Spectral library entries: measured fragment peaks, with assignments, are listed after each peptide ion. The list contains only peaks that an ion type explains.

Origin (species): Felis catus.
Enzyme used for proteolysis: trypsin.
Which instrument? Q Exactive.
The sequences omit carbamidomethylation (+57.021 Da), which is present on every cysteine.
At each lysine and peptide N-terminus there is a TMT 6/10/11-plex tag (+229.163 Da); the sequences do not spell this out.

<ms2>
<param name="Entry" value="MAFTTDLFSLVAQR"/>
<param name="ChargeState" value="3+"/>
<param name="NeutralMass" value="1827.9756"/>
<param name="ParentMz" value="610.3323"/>
<masses>120.081 158.092 175.119 230.171 286.151 300.190 303.178 357.185 361.213 374.213 432.249 473.280 579.313 586.364 673.399 680.359 820.457 896.441</masses>
<heights>1.000 0.046 0.202 0.908 0.050 0.046 0.063 0.062 0.143 0.214 0.275 0.171 0.272 0.071 0.440 0.155 0.222 0.677</heights>
<annotation>"imm. F" "y1-NH3" "y1" "intact tag" "y2-NH3" "int. SLV" "y2" "y3-NH3" "b1" "y3" "b2" "y4" "b3" "y5" "y6" "b4" "y7" "b6"</annotation>
</ms2>
Confidence in the match: 0.99

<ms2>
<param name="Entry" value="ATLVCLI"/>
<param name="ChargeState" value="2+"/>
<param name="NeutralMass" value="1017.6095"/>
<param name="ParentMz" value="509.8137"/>
<masses>132.102 133.043 230.170 245.186 301.207 402.254 487.341 497.329 515.340 586.413 614.408 746.438 774.437</masses>
<heights>0.058 0.644 0.219 0.171 0.149 0.427 0.167 0.042 1.000 0.056 0.699 0.172 0.297</heights>
<annotation>"y1" "imm. C(cam)" "intact tag" "y2" "b1" "b2" "a3" "b3-H2O" "b3" "a4" "b4" "a5" "b5"</annotation>
</ms2>
Confidence in the match: 0.99

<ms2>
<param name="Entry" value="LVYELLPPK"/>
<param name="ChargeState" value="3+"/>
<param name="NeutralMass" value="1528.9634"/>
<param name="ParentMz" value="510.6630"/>
<masses>102.056 136.076 230.170 237.167 285.695 315.259 343.254 376.276 442.324 473.329 552.371 570.382 605.386 706.432 734.430 847.514</masses>
<heights>0.046 0.749 0.596 0.214 0.425 0.067 0.338 0.767 0.363 1.000 0.041 0.468 0.327 0.167 0.980 0.349</heights>
<annotation>"imm. E" "imm. Y" "intact tag" "y2^2" "y3^2" "a1" "b1" "y1" "b2" "y2" "y3-H2O" "y3" "b3" "a4" "b4" "b5"</annotation>
</ms2>
Confidence in the match: 0.99

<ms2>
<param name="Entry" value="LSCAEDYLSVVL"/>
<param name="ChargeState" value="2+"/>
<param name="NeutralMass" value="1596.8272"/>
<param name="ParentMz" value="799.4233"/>
<masses>102.055 136.076 159.113 171.149 183.113 187.108 199.145 201.088 201.123 227.066 230.170 231.171 245.077 251.103 279.099 298.104 315.260 316.115 343.254 430.285 562.326 590.318 633.362 661.354 790.397 887.409 905.424 1040.498 1050.473 1068.488 1181.576 1250.593 1268.612</masses>
<heights>0.056 0.996 0.055 0.045 0.060 0.049 0.026 0.044 0.042 0.041 0.110 0.099 0.066 0.092 0.020 0.010 0.024 0.025 0.077 0.048 0.021 0.146 0.033 0.205 0.190 0.039 1.000 0.038 0.010 0.312 0.058 0.267 0.048</heights>
<annotation>"imm. E" "imm. Y" "int. SV-CO" "int. VV-CO" "int. LS-H2O" "int. SV" "int. VV" "int. AE" "int. LS" "int. ED-H2O" "intact tag" "y2" "int. ED" "int. DY-CO" "int. DY" "int. AED-H2O" "a1" "int. AED" "b1" "b2" "a3" "b3" "a4" "b4" "b5" "b6-H2O" "b6" "a7" "b7-H2O" "b7" "b8" "b9-H2O" "b9"</annotation>
</ms2>
Confidence in the match: 0.99

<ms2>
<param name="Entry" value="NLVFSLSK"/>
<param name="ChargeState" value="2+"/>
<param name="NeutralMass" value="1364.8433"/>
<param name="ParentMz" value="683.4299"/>
<masses>120.081 230.170 316.218 344.214 376.276 429.302 457.296 463.306 556.370 576.389 663.423 703.427 790.462 810.493 909.558</masses>
<heights>0.448 1.000 0.061 0.202 0.535 0.077 0.162 0.064 0.139 0.028 0.083 0.030 0.072 0.140 0.032</heights>
<annotation>"imm. F" "intact tag" "a1" "b1" "y1" "a2" "b2" "y2" "b3" "y3" "y4" "b4" "b5" "y5" "y6"</annotation>
</ms2>
Confidence in the match: 0.99

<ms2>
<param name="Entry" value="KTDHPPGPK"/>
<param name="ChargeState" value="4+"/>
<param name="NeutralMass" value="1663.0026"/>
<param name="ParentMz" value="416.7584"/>
<masses>110.072 155.082 167.118 195.113 230.170 237.168 252.135 265.679 314.205 344.742 362.731 376.276 402.255 461.778 470.785 473.330 530.351 627.403 803.504</masses>
<heights>0.167 0.060 0.019 0.021 0.129 0.087 0.020 0.012 0.157 0.015 0.191 0.105 1.000 0.026 0.322 0.161 0.218 0.193 0.033</heights>
<annotation>"imm. H" "int. PG" "int. PP-CO" "int. PP" "intact tag" "y2^2" "int. PPG" "y3^2" "y4^2" "b2^2" "y5^2" "y1" "b3^2" "b4-H2O^2" "b4^2" "y2" "y3" "y4" "b3"</annotation>
</ms2>
Confidence in the match: 0.99